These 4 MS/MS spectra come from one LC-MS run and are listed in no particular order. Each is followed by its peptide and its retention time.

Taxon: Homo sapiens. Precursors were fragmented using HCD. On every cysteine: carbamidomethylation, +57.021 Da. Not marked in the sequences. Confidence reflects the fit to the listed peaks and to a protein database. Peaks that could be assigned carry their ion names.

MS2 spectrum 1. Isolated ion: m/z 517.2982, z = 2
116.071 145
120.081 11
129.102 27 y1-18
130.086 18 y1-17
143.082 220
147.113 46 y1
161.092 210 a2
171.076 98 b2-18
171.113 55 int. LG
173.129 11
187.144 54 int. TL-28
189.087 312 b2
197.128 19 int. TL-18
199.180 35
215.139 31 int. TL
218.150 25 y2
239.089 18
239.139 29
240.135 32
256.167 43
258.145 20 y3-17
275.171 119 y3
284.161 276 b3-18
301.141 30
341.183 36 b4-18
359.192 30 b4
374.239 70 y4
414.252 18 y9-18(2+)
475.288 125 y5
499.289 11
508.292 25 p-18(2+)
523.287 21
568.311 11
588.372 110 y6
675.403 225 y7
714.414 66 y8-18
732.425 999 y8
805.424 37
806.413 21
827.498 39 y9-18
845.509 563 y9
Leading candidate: STLGSLTVGAK
Posterior probability: 99%
Could also be: none
Elution time: 36.4 minutes

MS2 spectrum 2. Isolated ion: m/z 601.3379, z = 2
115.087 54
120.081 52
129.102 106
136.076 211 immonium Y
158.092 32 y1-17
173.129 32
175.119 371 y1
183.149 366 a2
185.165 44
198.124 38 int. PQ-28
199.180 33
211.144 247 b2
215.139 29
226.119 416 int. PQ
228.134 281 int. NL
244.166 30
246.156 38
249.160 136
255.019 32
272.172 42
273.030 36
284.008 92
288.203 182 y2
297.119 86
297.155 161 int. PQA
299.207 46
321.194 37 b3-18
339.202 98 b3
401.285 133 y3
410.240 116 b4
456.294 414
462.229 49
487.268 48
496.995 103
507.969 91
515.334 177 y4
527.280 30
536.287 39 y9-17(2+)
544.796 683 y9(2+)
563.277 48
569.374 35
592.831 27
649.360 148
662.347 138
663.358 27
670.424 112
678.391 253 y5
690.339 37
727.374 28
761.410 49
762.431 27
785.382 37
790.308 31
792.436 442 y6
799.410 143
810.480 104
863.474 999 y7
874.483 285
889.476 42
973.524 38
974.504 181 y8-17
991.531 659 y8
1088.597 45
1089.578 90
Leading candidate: LPQANYNLLR
Posterior probability: 99%
Could also be: none
Elution time: 41.5 minutes

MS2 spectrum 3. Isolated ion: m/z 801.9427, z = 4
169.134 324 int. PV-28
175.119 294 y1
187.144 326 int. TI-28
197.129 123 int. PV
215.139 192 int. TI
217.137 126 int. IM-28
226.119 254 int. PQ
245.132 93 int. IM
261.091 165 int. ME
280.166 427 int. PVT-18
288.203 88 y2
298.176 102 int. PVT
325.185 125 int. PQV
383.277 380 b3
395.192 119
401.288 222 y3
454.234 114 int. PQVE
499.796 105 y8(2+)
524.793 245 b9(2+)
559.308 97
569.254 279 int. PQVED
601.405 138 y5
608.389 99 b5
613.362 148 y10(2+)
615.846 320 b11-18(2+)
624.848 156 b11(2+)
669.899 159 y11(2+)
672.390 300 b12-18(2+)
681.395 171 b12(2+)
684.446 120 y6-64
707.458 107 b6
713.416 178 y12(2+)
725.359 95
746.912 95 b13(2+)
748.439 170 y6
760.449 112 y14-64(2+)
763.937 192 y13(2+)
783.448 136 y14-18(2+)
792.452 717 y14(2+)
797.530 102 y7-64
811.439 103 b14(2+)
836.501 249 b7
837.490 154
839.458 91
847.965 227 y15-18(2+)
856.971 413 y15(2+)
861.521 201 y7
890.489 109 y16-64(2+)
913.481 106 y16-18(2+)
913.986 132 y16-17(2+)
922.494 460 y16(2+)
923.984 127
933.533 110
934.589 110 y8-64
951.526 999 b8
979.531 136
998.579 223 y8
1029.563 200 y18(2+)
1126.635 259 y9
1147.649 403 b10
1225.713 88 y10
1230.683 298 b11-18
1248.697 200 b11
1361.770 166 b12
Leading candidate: ILRPQVEDPVTIMEGTSLVQHLM[Oxidation]TVLIR
Posterior probability: 99%
Could also be: none
Elution time: 59.1 minutes

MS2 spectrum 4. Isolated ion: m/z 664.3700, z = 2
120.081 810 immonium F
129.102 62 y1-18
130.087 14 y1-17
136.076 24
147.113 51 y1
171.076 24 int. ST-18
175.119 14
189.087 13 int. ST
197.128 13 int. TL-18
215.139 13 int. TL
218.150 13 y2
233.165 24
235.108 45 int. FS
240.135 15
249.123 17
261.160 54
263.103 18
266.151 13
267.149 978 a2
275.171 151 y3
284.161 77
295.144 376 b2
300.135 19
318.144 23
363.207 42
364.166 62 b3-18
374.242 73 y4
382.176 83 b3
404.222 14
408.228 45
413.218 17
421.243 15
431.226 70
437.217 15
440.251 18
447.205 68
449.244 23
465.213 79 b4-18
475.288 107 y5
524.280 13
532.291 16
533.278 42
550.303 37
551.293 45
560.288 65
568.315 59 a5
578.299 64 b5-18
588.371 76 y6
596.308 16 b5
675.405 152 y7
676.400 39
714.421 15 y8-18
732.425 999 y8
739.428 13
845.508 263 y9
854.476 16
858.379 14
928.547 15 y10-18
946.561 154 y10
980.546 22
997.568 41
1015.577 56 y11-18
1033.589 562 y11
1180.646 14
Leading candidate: FFSTLGSLTVGAK
Posterior probability: 99%
Could also be: none
Elution time: 47.7 minutes